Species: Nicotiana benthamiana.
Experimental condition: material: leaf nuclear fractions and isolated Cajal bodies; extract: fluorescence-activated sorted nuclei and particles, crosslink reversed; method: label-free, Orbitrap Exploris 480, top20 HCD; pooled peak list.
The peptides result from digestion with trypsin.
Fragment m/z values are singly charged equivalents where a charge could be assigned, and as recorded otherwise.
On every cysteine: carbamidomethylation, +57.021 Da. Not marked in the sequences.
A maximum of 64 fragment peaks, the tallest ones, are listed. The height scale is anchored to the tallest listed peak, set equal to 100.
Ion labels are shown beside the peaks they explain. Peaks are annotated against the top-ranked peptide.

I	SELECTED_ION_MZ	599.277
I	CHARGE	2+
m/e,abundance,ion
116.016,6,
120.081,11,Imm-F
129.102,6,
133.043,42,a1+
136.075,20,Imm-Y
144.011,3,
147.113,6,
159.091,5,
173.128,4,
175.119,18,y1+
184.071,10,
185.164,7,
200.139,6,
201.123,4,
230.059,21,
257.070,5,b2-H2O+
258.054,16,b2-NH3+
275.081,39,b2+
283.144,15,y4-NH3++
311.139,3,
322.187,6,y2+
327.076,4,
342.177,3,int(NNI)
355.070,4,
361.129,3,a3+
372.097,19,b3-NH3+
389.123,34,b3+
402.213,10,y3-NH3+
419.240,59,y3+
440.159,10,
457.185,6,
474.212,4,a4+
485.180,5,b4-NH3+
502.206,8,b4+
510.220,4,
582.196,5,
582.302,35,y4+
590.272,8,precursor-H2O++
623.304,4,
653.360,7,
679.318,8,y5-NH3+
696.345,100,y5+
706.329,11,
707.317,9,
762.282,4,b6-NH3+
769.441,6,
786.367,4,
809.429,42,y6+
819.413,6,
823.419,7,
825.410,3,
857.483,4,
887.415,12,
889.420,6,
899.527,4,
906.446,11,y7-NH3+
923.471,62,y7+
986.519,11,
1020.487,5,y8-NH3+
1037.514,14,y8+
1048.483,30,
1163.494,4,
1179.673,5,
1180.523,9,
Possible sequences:
1. CNNINYPFR (firm)
Formula: C52H76N16O15S
Monoisotopic mass: 1196.5397 Da
Precursor neutral mass: 1196.539 Da